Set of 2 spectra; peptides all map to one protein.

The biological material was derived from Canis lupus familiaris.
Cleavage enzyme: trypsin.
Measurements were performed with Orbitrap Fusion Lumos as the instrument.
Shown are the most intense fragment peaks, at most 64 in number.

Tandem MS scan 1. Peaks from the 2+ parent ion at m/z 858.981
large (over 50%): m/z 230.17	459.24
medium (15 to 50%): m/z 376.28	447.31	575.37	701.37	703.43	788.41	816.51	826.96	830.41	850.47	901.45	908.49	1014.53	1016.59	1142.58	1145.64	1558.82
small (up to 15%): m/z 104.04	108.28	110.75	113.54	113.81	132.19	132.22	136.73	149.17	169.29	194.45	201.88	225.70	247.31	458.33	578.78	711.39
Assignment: (+229.16)-NDLEEALQQAK(+229.16) (confidence 99%)
Peak labels: 230.17 -> cleaved tag, 376.28 -> y(1), 447.31 -> y(2), 459.24 -> b(2), 575.37 -> y(3), 701.37 -> b(4), 703.43 -> y(4), 816.51 -> y(5), 830.41 -> b(5), 850.47 -> parent-NH3^2+, 901.45 -> b(6), 1014.53 -> b(7), 1016.59 -> y(7), 1142.58 -> b(8), 1145.64 -> y(8)

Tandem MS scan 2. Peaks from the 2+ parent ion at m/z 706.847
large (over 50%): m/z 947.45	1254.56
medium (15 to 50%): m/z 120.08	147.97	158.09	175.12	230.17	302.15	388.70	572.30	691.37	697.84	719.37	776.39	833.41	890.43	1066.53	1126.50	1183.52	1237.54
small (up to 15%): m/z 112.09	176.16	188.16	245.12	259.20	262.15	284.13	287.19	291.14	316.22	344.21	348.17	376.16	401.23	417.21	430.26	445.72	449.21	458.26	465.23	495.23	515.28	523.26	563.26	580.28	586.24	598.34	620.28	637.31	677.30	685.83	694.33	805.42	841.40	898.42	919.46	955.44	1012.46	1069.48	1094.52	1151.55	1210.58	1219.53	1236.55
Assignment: (+229.16)-GGGGGGFGGGGFGSR (confidence 99%)
Peak labels: 112.09 -> R-NH3 immonium, 120.08 -> F immonium, 158.09 -> y(1)-NH3, 175.12 -> y(1), 230.17 -> cleaved tag, 245.12 -> y(2)-NH3, 259.20 -> a(1), 262.15 -> y(2), 287.19 -> b(1), 302.15 -> y(3)-NH3, 316.22 -> a(2), 344.21 -> b(2), 401.23 -> b(3), 430.26 -> a(4), 449.21 -> y(4)-NH3, 458.26 -> b(4), 515.28 -> b(5), 523.26 -> y(5), 563.26 -> y(6)-NH3, 572.30 -> b(6), 580.28 -> y(6), 620.28 -> y(7)-NH3, 637.31 -> y(7), 677.30 -> y(8)-NH3, 691.37 -> a(7), 694.33 -> y(8), 697.84 -> parent-H2O^2+, 719.37 -> b(7), 776.39 -> b(8), 805.42 -> a(9), 833.41 -> b(9), 841.40 -> y(9), 890.43 -> b(10), 898.42 -> y(10), 919.46 -> a(11), 947.45 -> b(11), 955.44 -> y(11), 1012.46 -> y(12), 1066.53 -> a(12), 1069.48 -> y(13), 1094.52 -> b(12), 1126.50 -> y(14), 1151.55 -> b(13)

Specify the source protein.
Keratin, type II cytoskeletal 2 epidermal (KRT2, P35908, Homo sapiens).

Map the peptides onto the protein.
GGGGGGFGGGGFGSR (47-61), NDLEEALQQAK (443-453).

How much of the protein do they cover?
26 of 639 residues (4%).